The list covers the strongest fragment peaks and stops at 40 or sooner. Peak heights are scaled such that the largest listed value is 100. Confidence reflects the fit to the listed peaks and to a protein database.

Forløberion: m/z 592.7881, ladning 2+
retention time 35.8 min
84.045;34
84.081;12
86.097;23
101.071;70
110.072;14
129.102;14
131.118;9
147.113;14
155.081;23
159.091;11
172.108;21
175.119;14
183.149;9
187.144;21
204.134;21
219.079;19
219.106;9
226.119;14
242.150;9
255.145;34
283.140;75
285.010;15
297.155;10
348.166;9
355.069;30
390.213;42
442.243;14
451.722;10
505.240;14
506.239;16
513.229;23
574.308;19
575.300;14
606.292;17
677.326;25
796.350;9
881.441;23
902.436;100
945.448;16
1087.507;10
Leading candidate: PGQPQATDWGK - 99%
PTMs: none; Bond coverage: 9 of 10; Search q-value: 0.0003; Organism: Drosophila melanogaster; Observed mass: 1183.562 Da; Order not shown by the fragments: P4-Q5
Labelled peaks:
ion	m/z
immonium Q-NH3	84.045
immonium K-NH3	84.081
immonium Q	101.071
y1-H2O	129.102
y1	147.113
b2	155.081
immonium W	159.091
y2	204.134
int QP	226.119
a3	255.145
b3	283.140
int PQA	297.155
y3	390.213
y8++	451.722
y4	505.240
int PQATD	513.229
y5	606.292
y6	677.326
y8	902.436
y10	1087.507

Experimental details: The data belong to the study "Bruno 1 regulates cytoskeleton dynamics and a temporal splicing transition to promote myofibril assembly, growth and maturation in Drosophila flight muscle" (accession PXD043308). The sample was prepared from Drosophila melanogaster. Recorded for this sample: material: flight muscle. Proteins were subjected to digestion with trypsin. Measured on Q Exactive HF (HCD).